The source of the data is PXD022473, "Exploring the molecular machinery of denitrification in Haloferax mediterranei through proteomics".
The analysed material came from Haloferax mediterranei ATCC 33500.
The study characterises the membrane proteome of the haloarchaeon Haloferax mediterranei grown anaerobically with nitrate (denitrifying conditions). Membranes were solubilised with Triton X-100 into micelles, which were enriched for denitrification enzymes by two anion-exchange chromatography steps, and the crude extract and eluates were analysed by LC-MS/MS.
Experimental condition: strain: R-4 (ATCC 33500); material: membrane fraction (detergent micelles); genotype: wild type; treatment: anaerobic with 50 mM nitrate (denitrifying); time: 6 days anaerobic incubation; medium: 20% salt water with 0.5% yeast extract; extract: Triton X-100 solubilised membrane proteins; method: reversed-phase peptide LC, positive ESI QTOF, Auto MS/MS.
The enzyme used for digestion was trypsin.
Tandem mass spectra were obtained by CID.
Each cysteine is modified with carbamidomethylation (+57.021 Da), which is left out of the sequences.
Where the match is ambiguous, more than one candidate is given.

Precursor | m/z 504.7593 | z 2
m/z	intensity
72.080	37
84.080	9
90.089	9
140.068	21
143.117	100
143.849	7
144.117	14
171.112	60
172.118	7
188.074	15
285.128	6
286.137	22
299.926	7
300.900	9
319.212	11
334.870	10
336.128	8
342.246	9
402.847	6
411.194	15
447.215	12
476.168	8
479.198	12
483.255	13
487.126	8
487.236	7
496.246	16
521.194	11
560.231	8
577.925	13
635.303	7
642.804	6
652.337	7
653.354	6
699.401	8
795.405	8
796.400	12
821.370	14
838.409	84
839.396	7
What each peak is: none
Interpretation: no peptide assigned